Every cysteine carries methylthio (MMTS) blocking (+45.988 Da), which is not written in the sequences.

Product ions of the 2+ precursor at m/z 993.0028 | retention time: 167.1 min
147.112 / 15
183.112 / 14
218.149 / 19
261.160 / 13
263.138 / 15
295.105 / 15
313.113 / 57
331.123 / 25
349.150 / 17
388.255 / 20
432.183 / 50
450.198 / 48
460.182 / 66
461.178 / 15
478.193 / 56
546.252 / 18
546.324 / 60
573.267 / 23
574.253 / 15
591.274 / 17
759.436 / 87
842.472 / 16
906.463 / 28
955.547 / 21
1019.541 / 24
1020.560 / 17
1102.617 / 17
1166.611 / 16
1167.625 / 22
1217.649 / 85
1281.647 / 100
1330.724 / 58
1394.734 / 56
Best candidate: ESNFLIDFLM(+15.99)GGVSAAVAK, probability 0.99
Chemical formula: C89H141N21O28S
Monoisotopic mass: 1983.9976 Da
Matched intensity: 85%
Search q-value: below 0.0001
From protein: ADP,ATP carrier protein 2 (PET9, P18239)
Species: Saccharomyces cerevisiae
Neutral mass: 1983.991 Da
Order not shown by the fragments: E1-N3, G11-V13, S14-A15, A16-V17
Identified fragments: y1 = 147.112, y2 = 218.149, int(FL) = 261.160, b3-H2O = 313.113, b3 = 331.123, int(SNF) = 349.150, y4 = 388.255, a4 = 450.198, b4-H2O = 460.182, b4 = 478.193, y6 = 546.324, b5-H2O = 573.267, b5-NH3 = 574.253, b5 = 591.274, y9 = 759.436, y10-CH4SO = 842.472, y10 = 906.463, y11-CH4SO = 955.547, y11 = 1019.541, y12-CH4SO = 1102.617, y12 = 1166.611, y13-CH4SO = 1217.649, y13 = 1281.647, y14-CH4SO = 1330.724, y14 = 1394.734

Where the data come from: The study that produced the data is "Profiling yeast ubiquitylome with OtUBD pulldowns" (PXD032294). The biological material was derived from Saccharomyces cerevisiae. Recorded for this sample: material: whole cell lysate, affinity pulldown eluate; medium: YPD; time: mid-exponential phase. enzyme=trypsin. Spectrometer: Q Exactive.